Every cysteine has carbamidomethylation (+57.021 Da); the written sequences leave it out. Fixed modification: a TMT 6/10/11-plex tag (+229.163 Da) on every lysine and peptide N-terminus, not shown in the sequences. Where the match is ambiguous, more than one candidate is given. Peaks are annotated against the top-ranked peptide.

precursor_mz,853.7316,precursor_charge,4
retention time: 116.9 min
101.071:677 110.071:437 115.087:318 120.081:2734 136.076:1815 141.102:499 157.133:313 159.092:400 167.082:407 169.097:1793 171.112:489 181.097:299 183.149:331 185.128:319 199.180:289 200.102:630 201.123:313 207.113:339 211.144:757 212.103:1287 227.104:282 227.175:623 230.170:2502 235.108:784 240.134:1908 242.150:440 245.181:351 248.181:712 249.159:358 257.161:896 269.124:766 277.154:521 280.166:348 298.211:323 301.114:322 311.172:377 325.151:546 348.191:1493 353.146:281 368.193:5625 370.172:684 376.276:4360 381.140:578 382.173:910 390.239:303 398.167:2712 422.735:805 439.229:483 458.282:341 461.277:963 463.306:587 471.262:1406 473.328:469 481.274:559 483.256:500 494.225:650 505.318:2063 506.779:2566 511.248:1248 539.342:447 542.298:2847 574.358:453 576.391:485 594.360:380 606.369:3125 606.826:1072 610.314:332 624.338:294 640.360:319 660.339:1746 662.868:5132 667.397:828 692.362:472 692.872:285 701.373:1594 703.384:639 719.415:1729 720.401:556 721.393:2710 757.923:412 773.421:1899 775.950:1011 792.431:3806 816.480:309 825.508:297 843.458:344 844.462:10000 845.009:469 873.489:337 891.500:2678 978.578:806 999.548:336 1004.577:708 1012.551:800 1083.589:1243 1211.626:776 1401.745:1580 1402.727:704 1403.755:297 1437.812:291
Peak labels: 844.462 [b6], 368.193 [int PAAQ], 376.276 [y1], 792.431 [y5], 606.369 [y3], 398.167 [int PNGE], 721.393 [y4], 891.500 [y6], 230.170 [tag ion], 505.318 [y2], 240.134 [int APA], 773.421 [b5], 136.076 [imm Y], 660.339 [b4], 701.373 [y11^2+], 1401.745 [y11], 348.191 [int IYA], 511.248 [int PNGEI], 1083.589 [b9], 461.277 [int LIYA], 1012.551 [b8], 269.124 [int PNG], 1004.577 [y7], 101.071 [imm Q], 703.384 [y4-18], 481.274 [int PAAQL], 692.362 [y11-18^2+], 757.923 [y12^2+], 594.360 [int PAAQLL], 311.172 [int APAA], 458.282 [b2], 873.489 [y6-18], 298.211 [int AIL], 301.114 [int NGE], 390.239 [int LIY], 1437.812 [b12]
Putative peptide: VESDIAPAAQLLIYAILPNGEIVADTEK
Confidence: almost certain, 99%
Share of listed intensity explained: 57%; Bond coverage: 16 of 27; Neutral mass: 3410.897 Da

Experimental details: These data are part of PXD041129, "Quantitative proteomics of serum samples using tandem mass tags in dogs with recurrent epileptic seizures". Species: Canis lupus. Conditions of this sample: material: serum. Digest: trypsin. Acquired on Q Exactive.